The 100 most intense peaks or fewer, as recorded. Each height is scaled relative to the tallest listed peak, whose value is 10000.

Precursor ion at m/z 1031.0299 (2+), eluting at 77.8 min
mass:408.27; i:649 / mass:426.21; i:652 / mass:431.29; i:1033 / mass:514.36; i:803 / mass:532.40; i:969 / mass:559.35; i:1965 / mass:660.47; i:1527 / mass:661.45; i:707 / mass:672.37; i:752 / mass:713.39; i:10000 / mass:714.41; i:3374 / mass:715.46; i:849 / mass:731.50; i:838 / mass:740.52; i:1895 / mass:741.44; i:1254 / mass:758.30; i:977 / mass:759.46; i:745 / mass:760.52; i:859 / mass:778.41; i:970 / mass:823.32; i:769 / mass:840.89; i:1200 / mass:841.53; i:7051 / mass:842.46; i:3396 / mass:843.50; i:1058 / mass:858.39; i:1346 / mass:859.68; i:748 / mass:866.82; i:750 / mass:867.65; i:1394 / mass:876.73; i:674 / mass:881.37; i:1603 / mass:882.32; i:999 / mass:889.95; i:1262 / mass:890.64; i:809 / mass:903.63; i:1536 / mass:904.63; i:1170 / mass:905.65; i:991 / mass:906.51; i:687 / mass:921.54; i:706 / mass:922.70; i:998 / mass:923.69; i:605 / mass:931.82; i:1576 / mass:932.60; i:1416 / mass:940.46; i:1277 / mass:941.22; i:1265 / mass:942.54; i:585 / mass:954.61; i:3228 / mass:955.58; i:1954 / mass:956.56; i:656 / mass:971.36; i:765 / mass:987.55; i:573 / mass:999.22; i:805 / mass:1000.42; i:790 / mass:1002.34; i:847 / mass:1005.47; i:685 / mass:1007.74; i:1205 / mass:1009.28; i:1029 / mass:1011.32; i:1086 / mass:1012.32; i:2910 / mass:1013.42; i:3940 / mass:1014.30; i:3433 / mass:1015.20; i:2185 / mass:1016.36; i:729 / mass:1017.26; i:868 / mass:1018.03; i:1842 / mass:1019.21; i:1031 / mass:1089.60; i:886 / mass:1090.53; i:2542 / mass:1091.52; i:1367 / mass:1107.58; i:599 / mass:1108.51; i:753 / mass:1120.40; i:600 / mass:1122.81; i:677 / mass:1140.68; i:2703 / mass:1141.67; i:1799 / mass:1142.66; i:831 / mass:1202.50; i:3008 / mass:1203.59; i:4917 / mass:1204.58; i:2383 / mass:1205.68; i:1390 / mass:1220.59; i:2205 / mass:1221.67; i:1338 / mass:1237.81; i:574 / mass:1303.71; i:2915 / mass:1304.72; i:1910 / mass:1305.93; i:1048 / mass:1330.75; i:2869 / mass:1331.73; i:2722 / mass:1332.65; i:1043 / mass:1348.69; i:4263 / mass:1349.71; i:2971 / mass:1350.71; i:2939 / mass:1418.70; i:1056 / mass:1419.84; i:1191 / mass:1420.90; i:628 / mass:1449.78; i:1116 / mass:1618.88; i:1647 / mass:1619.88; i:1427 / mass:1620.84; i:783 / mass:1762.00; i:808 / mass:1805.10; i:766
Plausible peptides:
#1 QQSVSLDYWLKPSFVTY 90%
Molecular formula: C98H141N21O28
Theoretical neutral mass: 2060.0255 Da
Intensity explained: 47%
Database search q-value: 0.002
Cleavage: one end was not made by the enzyme
Stretches of unproven order: S5-L6, P12-Y17
Assigned peaks:
y6: 713.39
y7: 841.53
b10-17: 1203.59
b11: 1348.69
y7 iso1: 842.46
y6 iso1: 714.41
y8: 954.61
b11 iso1: 1349.71
y10: 1303.71
b11-18: 1330.75
y9: 1140.68
b9-17: 1090.53
b10-17 iso1: 1204.58
b10: 1220.59
y8 iso1: 955.58
y10 iso1: 1304.72
y9 iso1: 1141.67
y13: 1618.88
y13 iso1: 1619.88
b9-17 iso1: 1091.52
b10 iso1: 1221.67
y11: 1418.70
b7: 758.30
b9-18: 1089.60
b15-17: 1762.00
y15: 1805.10
y14^2: 859.68
b8: 921.54
b4-17: 426.21
b9: 1107.58

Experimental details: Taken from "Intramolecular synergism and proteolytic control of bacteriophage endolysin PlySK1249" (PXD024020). Species in the dataset: Streptococcus agalactiae FSL S3-026 and Streptococcus dysgalactiae subsp. equisimilis SK1249. The peptides come from proteins digested with trypsin. Expect fragment mass errors of up to 0.5 m/z.